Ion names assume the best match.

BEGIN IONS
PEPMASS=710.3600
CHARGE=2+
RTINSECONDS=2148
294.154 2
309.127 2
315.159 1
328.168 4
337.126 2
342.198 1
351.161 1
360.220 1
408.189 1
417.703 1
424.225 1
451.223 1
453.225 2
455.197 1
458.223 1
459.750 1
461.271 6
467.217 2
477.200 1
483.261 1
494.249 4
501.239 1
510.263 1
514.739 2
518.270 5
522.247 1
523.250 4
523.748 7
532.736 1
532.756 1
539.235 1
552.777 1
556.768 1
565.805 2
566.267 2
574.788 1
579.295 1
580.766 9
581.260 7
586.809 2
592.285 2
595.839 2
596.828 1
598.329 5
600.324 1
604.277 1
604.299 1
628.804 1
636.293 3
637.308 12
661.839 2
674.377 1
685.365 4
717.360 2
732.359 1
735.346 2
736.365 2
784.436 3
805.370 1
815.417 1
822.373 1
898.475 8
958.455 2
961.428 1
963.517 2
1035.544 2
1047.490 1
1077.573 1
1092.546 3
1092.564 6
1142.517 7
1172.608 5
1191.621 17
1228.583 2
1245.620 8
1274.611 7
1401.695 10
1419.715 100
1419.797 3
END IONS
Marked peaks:
mz,ion
461.271,y4
598.329,y5 +H
685.365,y6 +S
784.436,y7 +V
898.475,y8 +N
1035.544,y9 +H
518.270,y9^2
1092.546,y10 +G
1191.621,y11 +V
661.839,y12^2 +M
328.168,b3 +PMV
522.247,b5 +GH
636.293,b6 +N
523.748,b10^2
580.766,b11^2 +N
637.308,b12^2 +I
717.360,b7-H2O
805.370,b8-NH3
514.739,b10-H2O^2
1142.517,b11-H2O
628.804,b12-NH3^2
1419.715,prec
294.154,int VGH
Top hit: PMVGHNVSHSNIK (prob. 0.99)
Mods: none
Calculated mass: 1418.7089 Da
Mass error: -2.4 ppm
Intensity explained: 64%
Bond coverage: 12 of 12
Species: Caulobacter vibrioides
Termini: one end was not made by the enzyme

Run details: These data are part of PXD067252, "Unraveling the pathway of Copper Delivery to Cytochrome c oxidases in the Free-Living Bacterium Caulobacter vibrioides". The specimen is from Caulobacter vibrioides NA1000. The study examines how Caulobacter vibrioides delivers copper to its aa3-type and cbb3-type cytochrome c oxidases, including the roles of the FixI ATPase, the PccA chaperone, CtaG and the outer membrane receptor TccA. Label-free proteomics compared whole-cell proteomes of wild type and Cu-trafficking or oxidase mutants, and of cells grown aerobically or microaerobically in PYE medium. Recorded for this sample: strain: NA1000; material: whole cells. Protein digestion was performed with trypsin. Measurements were performed with timsTOF Pro as the instrument.